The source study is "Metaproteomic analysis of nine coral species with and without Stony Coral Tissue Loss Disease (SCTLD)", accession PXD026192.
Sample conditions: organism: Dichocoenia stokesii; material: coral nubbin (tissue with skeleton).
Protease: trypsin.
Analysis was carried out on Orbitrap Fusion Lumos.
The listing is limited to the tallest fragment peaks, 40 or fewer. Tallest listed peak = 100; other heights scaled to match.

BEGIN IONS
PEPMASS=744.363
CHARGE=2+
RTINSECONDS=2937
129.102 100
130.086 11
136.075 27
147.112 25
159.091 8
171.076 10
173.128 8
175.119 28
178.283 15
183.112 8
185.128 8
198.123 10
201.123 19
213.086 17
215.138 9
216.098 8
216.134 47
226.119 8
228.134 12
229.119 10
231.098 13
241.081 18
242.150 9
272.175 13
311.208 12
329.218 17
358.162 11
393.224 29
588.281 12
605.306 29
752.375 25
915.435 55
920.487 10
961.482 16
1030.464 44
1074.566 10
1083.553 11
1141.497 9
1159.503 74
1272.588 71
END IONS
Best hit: SKIEDYFPDFAR (99%)
Modified residues: none; Molecular formula: C69H98N16O21; Explained intensity: 59%; Bonds covered: 8 of 11; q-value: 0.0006; Neutral mass: 1486.711 Da
Ions assigned: 136.075 is immonium Y; 175.119 is y1+; 198.123 is b2-H2O+; 213.086 is internal PD; 216.134 is b2+; 311.208 is b3-H2O+; 329.218 is b3+; 358.162 is internal IED; 393.224 is y3+; 588.281 is y5-NH3+; 605.306 is y5+; 752.375 is y6+; 915.435 is y7+; 1030.464 is y8+; 1141.497 is y9-H2O+; 1159.503 is y9+; 1272.588 is y10+